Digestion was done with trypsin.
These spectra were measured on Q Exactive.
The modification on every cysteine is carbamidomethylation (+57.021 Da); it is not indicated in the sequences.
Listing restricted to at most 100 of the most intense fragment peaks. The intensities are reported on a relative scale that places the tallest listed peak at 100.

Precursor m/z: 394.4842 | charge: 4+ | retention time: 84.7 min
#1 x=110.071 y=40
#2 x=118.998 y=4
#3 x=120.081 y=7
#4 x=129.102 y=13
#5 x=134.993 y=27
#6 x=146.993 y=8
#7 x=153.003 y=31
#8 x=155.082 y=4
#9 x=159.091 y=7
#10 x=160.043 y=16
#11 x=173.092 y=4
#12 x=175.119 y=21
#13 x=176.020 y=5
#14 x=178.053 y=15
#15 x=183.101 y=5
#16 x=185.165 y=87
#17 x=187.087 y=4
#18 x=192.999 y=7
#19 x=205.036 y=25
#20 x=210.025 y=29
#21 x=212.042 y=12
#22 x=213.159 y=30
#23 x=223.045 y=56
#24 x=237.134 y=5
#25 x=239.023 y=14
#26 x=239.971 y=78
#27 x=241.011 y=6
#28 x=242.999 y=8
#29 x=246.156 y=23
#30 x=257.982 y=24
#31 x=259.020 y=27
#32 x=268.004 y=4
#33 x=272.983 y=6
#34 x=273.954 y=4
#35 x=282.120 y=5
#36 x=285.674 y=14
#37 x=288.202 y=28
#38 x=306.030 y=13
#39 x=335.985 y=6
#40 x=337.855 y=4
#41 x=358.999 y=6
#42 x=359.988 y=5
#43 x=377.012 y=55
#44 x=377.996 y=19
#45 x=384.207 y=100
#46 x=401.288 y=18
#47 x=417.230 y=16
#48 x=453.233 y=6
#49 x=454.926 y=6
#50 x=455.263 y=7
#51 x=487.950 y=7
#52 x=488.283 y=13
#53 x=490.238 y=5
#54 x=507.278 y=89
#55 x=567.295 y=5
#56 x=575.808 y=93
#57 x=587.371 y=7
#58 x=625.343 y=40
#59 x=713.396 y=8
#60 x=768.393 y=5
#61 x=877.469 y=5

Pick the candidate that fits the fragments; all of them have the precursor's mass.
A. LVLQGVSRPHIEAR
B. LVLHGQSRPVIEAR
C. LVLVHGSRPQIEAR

Choice C (LVLVHGSRPQIEAR). Matched ions (b and y): 8 for A, 8 for B and 12 for C.

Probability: 99%
Assigned peaks: [(384.207, "y(10)+++"), (575.808, "y(10)++"), (507.278, "y(9)++"), (185.165, "a(2)"), (110.071, "imm H"), (625.343, "y(11)++"), (213.159, "b(2)"), (246.156, "y(2)"), (175.119, "y(1)"), (417.230, "y(11)+++"), (488.283, "y(4)"), (713.396, "y(6)"), (487.950, "y(13)+++"), (455.263, "y(12)+++ iso1"), (454.926, "y(12)+++"), (567.295, "y(10)-NH3++"), (237.134, "int(VH)"), (282.120, "int(HGS)")]